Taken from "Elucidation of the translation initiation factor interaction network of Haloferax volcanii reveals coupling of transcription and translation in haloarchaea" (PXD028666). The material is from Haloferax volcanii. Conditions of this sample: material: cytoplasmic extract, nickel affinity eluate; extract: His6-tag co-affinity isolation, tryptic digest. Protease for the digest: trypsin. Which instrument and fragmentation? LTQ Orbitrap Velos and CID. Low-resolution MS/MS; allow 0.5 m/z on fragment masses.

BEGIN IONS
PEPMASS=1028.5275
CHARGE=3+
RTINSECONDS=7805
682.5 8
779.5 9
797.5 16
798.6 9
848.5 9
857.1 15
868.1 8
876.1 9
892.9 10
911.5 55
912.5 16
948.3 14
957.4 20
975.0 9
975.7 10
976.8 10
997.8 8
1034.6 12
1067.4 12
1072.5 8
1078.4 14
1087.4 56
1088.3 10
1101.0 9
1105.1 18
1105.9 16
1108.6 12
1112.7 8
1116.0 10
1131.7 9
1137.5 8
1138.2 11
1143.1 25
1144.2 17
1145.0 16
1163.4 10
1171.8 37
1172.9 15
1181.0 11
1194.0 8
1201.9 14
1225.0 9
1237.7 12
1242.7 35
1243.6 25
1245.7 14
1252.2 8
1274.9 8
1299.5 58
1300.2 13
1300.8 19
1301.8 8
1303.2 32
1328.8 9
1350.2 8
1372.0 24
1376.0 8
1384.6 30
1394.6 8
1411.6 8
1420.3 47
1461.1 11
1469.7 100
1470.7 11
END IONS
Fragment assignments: 682.5 -> y(6), 797.5 -> y(7), 911.5 -> y(8), 1171.8 -> y(10), 1300.8 -> y(11), 1372.0 -> y(12), 857.1 -> b(19)++, 892.9 -> b(20)++, 957.4 -> b(21)++, 1087.4 -> b(23)++, 1201.9 -> b(25)++, 1384.6 -> b(28)++, 1469.7 -> b(30)++, 779.5 -> y(7)-H2O, 1078.4 -> b(23)-H2O++, 798.6 -> y(7) isotope, 912.5 -> y(8) isotope, 1172.9 -> y(10) isotope, 1301.8 -> y(11) isotope
ID: GVLIAGSPGAGKSTFAQAVAEFLNDSDYAVK, probability 0.90
Chemical formula: C138H215N35O45 | Calculated monoisotopic mass: 3082.5611 Da | Precursor mass error: -0.1 ppm | Backbone bonds with an ion: 8 of 30 | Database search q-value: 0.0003 | Protein's organism: Haloferax volcanii | Observed mass: 3082.561 Da